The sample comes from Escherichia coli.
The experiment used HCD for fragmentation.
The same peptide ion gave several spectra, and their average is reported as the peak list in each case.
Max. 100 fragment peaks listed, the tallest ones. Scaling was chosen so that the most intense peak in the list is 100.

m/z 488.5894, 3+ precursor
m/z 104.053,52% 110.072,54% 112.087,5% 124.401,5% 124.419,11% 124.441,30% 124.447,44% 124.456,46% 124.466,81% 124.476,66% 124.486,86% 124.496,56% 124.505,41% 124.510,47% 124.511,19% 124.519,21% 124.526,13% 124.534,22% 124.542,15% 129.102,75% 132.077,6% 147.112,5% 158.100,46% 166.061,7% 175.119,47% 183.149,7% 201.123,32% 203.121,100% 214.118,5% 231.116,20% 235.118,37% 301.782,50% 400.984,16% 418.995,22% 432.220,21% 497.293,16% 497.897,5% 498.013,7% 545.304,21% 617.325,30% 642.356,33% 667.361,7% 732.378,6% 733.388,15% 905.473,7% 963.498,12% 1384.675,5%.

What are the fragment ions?
175.119 y1+, 432.220 y3+, 545.304 y4+, 642.356 y5+, 963.498 y8+, 617.325 y11++, 231.116 b2+, 203.121 a2+, 732.378 parent++, 214.118 internal VGG, 104.053 imm M, 110.072 imm H, 112.087 imm R-NH3

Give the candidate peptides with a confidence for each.
MVGGRPSHPLQER
Conf.: secure
Also possible: none in contention